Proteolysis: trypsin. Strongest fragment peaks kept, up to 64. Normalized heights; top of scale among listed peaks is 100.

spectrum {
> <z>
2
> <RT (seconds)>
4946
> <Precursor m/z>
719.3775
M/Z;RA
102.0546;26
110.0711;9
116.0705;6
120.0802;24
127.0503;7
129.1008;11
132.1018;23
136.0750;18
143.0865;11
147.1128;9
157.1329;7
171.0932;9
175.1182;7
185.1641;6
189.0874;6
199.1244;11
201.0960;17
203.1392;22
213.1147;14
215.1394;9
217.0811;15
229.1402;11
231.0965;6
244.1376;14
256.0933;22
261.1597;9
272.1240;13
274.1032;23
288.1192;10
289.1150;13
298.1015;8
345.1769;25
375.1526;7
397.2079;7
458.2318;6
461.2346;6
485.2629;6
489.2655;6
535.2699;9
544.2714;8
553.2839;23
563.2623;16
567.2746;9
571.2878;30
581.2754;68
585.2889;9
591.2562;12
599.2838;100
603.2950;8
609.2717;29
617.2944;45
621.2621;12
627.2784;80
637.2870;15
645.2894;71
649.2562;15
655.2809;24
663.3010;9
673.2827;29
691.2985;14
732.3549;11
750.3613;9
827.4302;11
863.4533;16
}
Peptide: TSTIEAFLVGSEAL
Confidence: 90%
Modified residues: none; Molecular formula: C64H104N14O23; Calculated monoisotopic mass: 1436.7399 Da; Intensity explained: 15%; Bond coverage: 6 of 13; Observed mass: 1436.740 Da; Cleavage: one end was not made by the enzyme; Residues the ladder does not order: T1-S2, T3-A6, V9-E12
Fragment assignments: y1 (132.1018); y2 (203.1392); b2 (189.0874); b6 (603.2950); b7 (750.3613); b8 (863.4533); y5-H2O (458.2318); b3-H2O (272.1240); b6-H2O (585.2889); b7-H2O (732.3549); imm(E) (102.0546); imm(F) (120.0802)